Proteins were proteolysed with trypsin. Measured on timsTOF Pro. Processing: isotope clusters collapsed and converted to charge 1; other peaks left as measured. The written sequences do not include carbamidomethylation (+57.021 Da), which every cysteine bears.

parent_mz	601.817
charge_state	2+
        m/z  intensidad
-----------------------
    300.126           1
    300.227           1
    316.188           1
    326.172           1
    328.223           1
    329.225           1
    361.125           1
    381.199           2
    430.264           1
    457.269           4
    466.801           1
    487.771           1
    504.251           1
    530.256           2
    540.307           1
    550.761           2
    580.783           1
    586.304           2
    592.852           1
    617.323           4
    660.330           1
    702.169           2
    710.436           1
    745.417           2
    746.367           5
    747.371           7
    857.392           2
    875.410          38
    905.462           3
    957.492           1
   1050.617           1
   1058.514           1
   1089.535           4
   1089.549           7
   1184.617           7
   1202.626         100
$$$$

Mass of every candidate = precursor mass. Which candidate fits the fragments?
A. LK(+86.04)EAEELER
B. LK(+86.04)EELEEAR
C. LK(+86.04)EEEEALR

B, which is LK(+86.04)EELEEAR. Per candidate, the matched b and y ions number 5 for A, 9 for B and 7 for C.

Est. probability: 90%
Assignments: y4 (504.25), y5 (617.32), y6 (746.37), y7 (875.41), y8 (1089.55), b2 (328.22), b3 (457.27), b4 (586.30), b7 (957.49), y7-H2O (857.39), a2 (300.23), precursor (1202.63)